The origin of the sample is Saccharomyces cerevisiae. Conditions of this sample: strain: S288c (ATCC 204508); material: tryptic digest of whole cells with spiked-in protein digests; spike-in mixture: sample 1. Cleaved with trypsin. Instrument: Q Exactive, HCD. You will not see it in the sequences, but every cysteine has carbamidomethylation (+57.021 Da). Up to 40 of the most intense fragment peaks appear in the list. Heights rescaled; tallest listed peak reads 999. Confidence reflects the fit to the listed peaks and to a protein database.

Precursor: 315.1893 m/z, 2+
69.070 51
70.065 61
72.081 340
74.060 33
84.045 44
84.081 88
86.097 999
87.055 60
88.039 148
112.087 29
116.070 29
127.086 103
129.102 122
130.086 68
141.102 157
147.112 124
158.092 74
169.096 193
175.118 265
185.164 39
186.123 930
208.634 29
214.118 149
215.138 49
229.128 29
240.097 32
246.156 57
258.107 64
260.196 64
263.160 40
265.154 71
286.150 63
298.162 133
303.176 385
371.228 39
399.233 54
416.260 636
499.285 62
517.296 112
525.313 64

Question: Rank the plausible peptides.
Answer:
- GGVIGAR [90%]

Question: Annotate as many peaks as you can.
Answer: 175.118 is y1; 246.156 is y2; 303.176 is y3; 416.260 is y4; 208.634 is y4(2+); 214.118 is b3; 158.092 is y1-NH3; 229.128 is y2-NH3; 286.150 is y3-NH3; 399.233 is y4-NH3; 87.055 is a2; 186.123 is a3; 72.081 is immonium V; 86.097 is immonium L/I; 112.087 is immonium R-NH3

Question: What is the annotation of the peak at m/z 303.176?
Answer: m/z 303.176: y3, the last 3 residues (GAR), charge 1+.

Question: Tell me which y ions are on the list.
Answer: y1, y2, y3 and y4.

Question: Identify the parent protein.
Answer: Nuclear localization sequence-binding protein (NSR1, P27476), residues 192 to 198.

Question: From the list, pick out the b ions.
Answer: b3.